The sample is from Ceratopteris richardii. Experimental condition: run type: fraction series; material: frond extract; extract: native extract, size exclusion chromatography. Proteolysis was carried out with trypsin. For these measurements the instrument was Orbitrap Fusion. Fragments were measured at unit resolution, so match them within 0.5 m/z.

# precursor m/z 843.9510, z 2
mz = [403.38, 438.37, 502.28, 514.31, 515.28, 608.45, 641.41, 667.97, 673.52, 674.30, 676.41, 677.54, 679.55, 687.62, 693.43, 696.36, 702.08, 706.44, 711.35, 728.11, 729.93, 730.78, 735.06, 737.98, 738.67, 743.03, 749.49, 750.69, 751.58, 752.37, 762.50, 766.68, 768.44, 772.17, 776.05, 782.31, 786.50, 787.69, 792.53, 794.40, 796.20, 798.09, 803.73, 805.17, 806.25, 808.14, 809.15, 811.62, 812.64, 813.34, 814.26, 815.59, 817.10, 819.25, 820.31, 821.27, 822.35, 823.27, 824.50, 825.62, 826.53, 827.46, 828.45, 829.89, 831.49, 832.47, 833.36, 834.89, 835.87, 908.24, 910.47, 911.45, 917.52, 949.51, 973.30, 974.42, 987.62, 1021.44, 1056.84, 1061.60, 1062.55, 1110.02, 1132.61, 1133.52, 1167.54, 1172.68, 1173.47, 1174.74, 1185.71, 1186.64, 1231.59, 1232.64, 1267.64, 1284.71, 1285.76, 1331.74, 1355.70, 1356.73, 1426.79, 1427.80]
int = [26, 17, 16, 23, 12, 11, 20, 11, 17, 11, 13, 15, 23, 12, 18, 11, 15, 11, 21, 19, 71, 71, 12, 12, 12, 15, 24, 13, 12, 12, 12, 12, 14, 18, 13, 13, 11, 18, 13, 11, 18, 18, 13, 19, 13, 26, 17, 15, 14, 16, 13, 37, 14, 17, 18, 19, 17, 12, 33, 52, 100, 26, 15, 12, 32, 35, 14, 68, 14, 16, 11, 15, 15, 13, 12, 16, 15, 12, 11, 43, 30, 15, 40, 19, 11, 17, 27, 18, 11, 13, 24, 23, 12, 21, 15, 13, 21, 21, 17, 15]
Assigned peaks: y4 = 403.38; y5 +V = 502.28; y7 +DI = 730.78; y9 +ED = 974.42; y10 +S = 1061.60; y11 +A = 1132.61; y12 +V = 1231.59; b12 = 1185.71; b13 +V = 1284.71; b14 +A = 1355.70; b15 +A = 1426.79; b5-H2O = 438.37; b7-H2O = 608.45; b9-H2O = 824.50; b12-H2O = 1167.54; precursor-H2O 2+ = 834.89; y10 isotope = 1062.55; y11 isotope = 1133.52; y12 isotope = 1232.64; b13 isotope = 1285.76; b14 isotope = 1356.73; b15 isotope = 1427.80
Assignment: SVAVVVASEDDIVAANK
Confidence: toss-up, 50%
Other possibilities: SVAVVVASEDDLVAANK - toss-up, 50%
These differ only by I and L, which have the same mass.
Measured neutral mass: 1685.887 Da